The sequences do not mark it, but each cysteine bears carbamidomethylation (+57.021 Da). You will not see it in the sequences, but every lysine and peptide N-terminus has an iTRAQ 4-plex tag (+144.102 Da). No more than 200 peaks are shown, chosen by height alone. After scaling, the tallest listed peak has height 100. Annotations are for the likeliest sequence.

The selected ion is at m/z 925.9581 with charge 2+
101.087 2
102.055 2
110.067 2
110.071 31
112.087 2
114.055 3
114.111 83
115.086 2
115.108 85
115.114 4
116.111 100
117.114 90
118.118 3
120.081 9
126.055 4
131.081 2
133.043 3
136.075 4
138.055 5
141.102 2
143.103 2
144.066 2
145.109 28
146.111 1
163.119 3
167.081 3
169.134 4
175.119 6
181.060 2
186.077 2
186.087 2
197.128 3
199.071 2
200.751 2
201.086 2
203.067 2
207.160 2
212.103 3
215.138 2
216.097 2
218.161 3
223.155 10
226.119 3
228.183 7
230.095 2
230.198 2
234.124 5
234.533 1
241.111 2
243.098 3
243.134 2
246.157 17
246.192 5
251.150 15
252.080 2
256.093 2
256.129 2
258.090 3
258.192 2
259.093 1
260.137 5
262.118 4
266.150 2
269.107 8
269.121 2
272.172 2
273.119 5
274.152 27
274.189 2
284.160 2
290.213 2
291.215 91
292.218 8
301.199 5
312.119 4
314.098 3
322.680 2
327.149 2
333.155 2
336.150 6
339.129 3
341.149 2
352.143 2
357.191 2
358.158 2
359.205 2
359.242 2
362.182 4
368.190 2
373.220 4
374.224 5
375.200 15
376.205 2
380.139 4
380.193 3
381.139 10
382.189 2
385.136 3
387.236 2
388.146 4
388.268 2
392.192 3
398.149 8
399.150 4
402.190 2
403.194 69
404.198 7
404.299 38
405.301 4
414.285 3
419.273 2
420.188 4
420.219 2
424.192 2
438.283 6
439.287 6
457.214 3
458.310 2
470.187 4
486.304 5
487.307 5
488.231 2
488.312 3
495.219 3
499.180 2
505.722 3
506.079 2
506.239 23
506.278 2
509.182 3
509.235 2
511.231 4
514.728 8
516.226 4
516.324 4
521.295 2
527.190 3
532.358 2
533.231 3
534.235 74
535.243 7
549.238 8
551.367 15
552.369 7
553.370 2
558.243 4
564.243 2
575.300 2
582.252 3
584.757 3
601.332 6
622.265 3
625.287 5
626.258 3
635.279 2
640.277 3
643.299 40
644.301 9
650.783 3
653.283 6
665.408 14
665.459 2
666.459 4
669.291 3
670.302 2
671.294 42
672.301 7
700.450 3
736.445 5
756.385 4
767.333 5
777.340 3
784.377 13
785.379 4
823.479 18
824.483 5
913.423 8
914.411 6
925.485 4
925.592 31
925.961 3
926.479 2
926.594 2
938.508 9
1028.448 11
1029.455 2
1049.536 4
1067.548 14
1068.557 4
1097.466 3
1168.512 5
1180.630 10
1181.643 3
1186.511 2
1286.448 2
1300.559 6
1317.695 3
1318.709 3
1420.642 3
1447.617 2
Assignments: {"291.215": "y1 +K", "404.299": "y2 +I", "551.367": "y3 +F", "665.408": "y4 +N", "736.445": "y5 +A", "823.479": "y6 +S", "938.508": "y7 +D", "1067.548": "y8 +E", "1180.630": "y9 +L", "1317.695": "y10 +H", "274.152": "b1 +E", "403.194": "b2 +E", "534.235": "b3 +M", "671.294": "b4 +H", "784.377": "b5 +L", "913.423": "b6 +E", "457.214": "b6++", "1028.448": "b7 +D", "514.728": "b7++", "558.243": "b8++ +S", "1186.511": "b9 +A", "1300.559": "b10 +N", "650.783": "b10++", "1447.617": "b11 +F", "274.189": "y1-NH3", "1049.536": "y8-H2O", "516.226": "b3-H2O", "653.283": "b4-H2O", "505.722": "b7-H2O++", "1097.466": "b8-H2O", "549.238": "b8-H2O++", "1168.512": "b9-H2O", "584.757": "b9-H2O++", "246.157": "a1", "375.200": "a2", "506.239": "a3", "643.299": "a4", "756.385": "a5", "925.961": "prec++", "186.087": "int. AN", "203.067": "int. DS", "215.138": "int. LE-CO", "223.155": "int. HL-CO", "234.124": "int. NF-CO", "241.111": "int. MH-CO", "243.134": "int. LE", "251.150": "int. HL", "262.118": "int. NF", "269.107": "int. MH", "273.119": "int. SAN", "333.155": "int. ANF", "358.158": "int. LED", "362.182": "int. HLE-H2O", "380.139": "int. EMH-H2O", "380.193": "int. HLE", "382.189": "int. MHL", "388.146": "int. DSAN", "398.149": "int. EMH", "420.188": "int. SANF", "495.219": "int. HLED", "511.231": "int. EMHL", "102.055": "E immonium", "110.071": "H immonium", "120.081": "F immonium", "145.109": "cleaved tag", "114.111": "tag reporter", "115.108": "tag reporter", "115.114": "tag reporter", "116.111": "tag reporter", "117.114": "tag reporter", "118.118": "tag reporter isotope", "146.111": "cleaved tag isotope", "292.218": "y1 isotope", "376.205": "a2 isotope", "399.150": "int. EMH isotope", "404.198": "b2 isotope", "405.301": "y2 isotope", "535.243": "b3 isotope", "552.369": "y3 isotope", "553.370": "y3 2nd isotope", "644.301": "a4 isotope", "672.301": "b4 isotope", "785.379": "b5 isotope", "824.483": "y6 isotope", "1029.455": "b7 isotope", "1068.557": "y8 isotope", "1181.643": "y9 isotope", "1318.709": "y10 isotope"}
Ranked matches:
- EEMHLEDSANFIK (confident)
Elemental formula: C75[13C]6H127N19[15N]2O26S; Monoisotopic mass: 1849.9124 Da; Precursor error: -5.8 ppm; Intensity explained: 78%; Cleavages seen: 12 of 12; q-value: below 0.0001; Measured neutral mass: 1849.902 Da

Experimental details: Species: Mus musculus. Enzymatic digestion was performed using trypsin. The mass spectrometer was Q Exactive.